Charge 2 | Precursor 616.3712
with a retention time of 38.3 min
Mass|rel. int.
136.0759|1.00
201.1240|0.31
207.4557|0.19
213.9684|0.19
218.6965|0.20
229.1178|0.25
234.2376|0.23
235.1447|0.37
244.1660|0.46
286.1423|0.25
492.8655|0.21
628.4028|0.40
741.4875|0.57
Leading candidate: LDYVLGLTLPK (0.90)
Modified residues: none; Calculated monoisotopic mass: 1230.7224 Da; Error: +4.4 ppm; Cleavages seen: 4 of 10; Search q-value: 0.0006; Observed mass: 1230.728 Da; Order taken from the database: L1-D2, Y3-V4, G6-L9, P10-K11
Assignments: 136.0759 (Y immonium), 741.4875 (y7), 244.1660 (y2), 628.4028 (y6), 201.1240 (a2), 229.1178 (b2)

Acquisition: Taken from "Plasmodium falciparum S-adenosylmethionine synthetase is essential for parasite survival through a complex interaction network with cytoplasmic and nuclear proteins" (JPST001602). Conditions of this sample: organism: Plasmodium falciparum; strain: NF54; extract: streptavidin pull-down of biotinylated proteins; method: nanoLC-MS/MS Orbitrap Exploris 480 DDA positive mode. For digestion, trypsin was used. Precursors were fragmented using HCD.